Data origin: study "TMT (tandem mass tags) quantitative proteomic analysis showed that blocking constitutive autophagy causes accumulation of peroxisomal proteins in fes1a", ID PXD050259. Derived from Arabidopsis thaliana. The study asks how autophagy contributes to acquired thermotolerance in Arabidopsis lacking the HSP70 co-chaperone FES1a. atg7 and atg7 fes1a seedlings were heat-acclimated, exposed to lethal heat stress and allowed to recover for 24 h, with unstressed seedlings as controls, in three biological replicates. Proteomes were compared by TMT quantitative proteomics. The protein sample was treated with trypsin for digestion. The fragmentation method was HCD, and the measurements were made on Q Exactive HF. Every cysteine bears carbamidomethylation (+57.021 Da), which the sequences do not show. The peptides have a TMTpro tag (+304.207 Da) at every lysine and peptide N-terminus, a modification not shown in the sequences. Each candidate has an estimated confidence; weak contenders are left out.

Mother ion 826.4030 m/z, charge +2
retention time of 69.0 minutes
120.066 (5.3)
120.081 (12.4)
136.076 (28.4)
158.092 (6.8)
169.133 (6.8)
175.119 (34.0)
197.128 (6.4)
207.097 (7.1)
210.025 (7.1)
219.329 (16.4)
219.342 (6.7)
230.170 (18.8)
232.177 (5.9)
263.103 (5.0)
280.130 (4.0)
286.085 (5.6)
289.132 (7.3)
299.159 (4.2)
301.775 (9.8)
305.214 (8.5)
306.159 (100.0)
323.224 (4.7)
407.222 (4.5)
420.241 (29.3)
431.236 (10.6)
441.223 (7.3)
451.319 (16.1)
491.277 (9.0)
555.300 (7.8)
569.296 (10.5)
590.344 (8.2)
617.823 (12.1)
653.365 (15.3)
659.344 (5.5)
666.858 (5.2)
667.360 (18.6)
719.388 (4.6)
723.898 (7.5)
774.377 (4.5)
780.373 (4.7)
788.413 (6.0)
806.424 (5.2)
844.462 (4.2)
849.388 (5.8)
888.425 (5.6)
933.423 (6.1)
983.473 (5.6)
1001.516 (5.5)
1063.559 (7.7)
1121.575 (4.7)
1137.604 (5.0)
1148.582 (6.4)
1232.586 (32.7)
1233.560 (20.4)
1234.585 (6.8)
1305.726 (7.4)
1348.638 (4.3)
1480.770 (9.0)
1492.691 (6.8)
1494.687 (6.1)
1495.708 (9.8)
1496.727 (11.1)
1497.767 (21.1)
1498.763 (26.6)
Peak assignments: y1 = 175.12 | y2 = 306.16 | y7 = 933.42 | b1 = 420.24 | b2 = 491.28 | b3 = 590.34 | b4 = 719.39 | b5 = 806.42 | y1-NH3 = 158.09 | y2-NH3 = 289.13 | b5-H2O = 788.41 | Imm-Y = 136.08 | whole tag = 305.21
Rank 1: N[Deamidated]AVESYVYDMR
Match confidence: 99%
Other candidates: none found
Modifications: deamidation on N1 | Precursor error: +1.8 ppm | Matched intensity: 35% | Backbone bonds with an ion: 7 of 10 | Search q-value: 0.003